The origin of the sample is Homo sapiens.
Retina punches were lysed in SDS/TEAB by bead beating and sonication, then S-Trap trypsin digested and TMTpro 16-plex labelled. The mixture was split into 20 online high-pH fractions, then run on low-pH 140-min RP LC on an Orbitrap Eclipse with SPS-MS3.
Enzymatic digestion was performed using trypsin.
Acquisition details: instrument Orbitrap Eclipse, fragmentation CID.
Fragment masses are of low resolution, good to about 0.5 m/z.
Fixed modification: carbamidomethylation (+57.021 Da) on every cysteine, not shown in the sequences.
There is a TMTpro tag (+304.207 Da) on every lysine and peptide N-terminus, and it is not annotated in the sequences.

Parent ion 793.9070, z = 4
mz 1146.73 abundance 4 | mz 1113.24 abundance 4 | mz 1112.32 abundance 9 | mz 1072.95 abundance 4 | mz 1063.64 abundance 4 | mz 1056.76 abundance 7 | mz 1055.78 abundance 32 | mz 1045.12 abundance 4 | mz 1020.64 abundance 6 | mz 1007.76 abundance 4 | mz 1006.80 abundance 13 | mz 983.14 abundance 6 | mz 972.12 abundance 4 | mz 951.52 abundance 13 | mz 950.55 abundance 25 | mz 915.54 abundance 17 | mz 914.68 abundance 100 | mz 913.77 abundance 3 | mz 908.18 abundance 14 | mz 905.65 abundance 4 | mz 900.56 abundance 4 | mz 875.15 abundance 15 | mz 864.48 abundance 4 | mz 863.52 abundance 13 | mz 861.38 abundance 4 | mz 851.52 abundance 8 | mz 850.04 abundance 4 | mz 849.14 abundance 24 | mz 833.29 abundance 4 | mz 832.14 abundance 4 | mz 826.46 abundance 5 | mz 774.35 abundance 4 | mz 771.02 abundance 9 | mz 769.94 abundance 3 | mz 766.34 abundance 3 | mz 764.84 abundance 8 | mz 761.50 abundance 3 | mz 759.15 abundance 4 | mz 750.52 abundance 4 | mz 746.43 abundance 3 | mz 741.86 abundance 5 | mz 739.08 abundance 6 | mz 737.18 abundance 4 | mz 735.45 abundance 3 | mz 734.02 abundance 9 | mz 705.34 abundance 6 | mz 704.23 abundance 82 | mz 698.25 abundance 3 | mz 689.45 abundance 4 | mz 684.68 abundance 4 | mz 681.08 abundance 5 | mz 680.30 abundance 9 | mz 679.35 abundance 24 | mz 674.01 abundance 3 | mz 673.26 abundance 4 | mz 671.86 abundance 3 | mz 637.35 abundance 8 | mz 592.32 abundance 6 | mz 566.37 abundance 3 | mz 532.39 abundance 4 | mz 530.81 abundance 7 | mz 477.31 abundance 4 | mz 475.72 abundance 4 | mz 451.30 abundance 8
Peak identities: 477.31 y4; 592.32 y5; 679.35 y6; 680.30 y6 iso1; 734.02 b12 2+; 739.08 y14 2+; 849.14 b14 2+; 863.52 y8; 864.48 y8 iso1; 914.68 b15 2+; 950.55 y9; 951.52 y9 iso1; 972.12 y18 2+; 1006.80 b27 3+; 1055.78 b18 2+; 1063.64 y10; 1112.32 b19 2+
Sequences that fit:
* VADALTNAVAHVDDMPNALSALSDLHAH, probability 99%
Molecular formula: C130[13C]7H219N37[15N]2O45S | Calculated mass: 3171.5944 Da | Mass error: +1.4 ppm | Explained intensity: 48% | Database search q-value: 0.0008 | Protein match: Hemoglobin subunit alpha (HBA1, P69905) | Location: 63-90 | Measured neutral mass: 3171.599 Da